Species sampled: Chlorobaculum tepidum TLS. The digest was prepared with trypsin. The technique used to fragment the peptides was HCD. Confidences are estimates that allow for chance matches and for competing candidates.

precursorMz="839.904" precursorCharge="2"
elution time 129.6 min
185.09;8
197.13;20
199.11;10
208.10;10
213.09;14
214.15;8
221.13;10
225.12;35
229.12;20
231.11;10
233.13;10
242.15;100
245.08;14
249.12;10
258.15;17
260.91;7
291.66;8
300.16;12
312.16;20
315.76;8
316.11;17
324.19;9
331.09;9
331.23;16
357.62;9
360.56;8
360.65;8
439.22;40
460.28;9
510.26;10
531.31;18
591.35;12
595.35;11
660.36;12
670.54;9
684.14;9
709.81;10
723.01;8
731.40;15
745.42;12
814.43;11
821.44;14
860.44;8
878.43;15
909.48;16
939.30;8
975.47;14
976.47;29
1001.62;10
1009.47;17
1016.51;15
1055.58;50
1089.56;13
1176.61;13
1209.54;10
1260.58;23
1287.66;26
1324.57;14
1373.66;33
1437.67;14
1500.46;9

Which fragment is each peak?
214.15 [a2] | 225.12 [b2-NH3] | 242.15 [b2] | 316.11 [int DEA] | 331.23 [y3] | 460.28 [y4] | 531.31 [y5] | 660.36 [y6] | 731.40 [y7] | 814.43 [y8-CH4SO] | 878.43 [y8] | 1009.47 [y9] | 1016.51 [y10-CH4SO] | 1209.54 [y11] | 1260.58 [y12-CH4SO] | 1324.57 [y12] | 1373.66 [y13-CH4SO] | 1437.67 [y13]

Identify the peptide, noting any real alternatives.
#1 LQIDEAMM(+15.99)AEAEALK: probable

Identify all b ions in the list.
b2.

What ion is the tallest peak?
Ion: b2. m/z: 242.15. Corresponds to the first 2 residues (LQ), charge 1+.

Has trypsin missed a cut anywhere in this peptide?
There are none.